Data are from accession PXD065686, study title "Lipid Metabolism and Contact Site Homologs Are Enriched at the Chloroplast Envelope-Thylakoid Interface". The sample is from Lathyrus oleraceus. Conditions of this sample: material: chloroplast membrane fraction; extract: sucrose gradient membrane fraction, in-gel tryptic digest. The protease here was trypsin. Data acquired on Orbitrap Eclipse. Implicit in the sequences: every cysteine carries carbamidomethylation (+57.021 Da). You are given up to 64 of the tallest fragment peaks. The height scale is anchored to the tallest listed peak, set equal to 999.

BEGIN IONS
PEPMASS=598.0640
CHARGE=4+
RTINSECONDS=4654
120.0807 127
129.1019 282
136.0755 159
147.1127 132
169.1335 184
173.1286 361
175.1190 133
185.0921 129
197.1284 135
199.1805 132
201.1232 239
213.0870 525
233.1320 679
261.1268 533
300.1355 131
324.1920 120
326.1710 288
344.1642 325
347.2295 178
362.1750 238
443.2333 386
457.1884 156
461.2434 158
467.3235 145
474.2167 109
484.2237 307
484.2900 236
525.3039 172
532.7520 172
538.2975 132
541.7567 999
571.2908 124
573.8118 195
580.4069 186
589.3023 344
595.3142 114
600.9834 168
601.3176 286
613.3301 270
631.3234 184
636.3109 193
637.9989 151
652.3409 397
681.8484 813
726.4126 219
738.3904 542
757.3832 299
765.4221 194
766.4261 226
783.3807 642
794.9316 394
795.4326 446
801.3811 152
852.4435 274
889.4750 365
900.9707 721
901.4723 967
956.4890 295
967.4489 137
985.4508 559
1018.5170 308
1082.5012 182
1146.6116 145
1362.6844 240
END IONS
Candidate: M(ox)LTVQPDLITDKEYLEHSIK
Confidence: very strong
Precursor error: +0.9 ppm
Explained intensity: 68%
Bond coverage: 17 of 19
From protein: Fructokinase-like 2 (KIW84_023860, A0A9D4YIK8)
Position in protein: 514-533
Order not shown by the fragments: M1-L2, S18-I19
Assignments:
mz,ion
901.4723,y15²⁺ 13C
681.8484,y11²⁺
900.9707,y15²⁺
233.1320,a2
738.3904,y12²⁺
261.1268,b2
213.0870,int(PD)
795.4326,y13²⁺ 13C
794.9316,y13²⁺
443.2333,b4-H2O
889.4750,y7
173.1286,int(TV-CO)
589.3023,b5
344.1642,b3-H2O
1018.5170,y8
956.4890,y16-NH3²⁺
326.1710,int(PDL)
601.3176,y15³⁺ 13C
129.1019,y1-H2O
852.4435,y14²⁺
613.3301,y5
1362.6844,y11
201.1232,int(TV)
362.1750,b3
484.2900,y4
726.4126,y6
573.8118,y9²⁺
631.3234,y10²⁺
347.2295,y3
525.3039,b5-CH4SO
600.9834,y15³⁺
136.0755,imm(Y)
461.2434,b4
801.3811,b7
1146.6116,y9
197.1284,b2-CH4SO
147.1127,y1
185.0921,int(PD-CO)
571.2908,b5-H2O
595.3142,y5-H2O
474.2167,int(TDKE)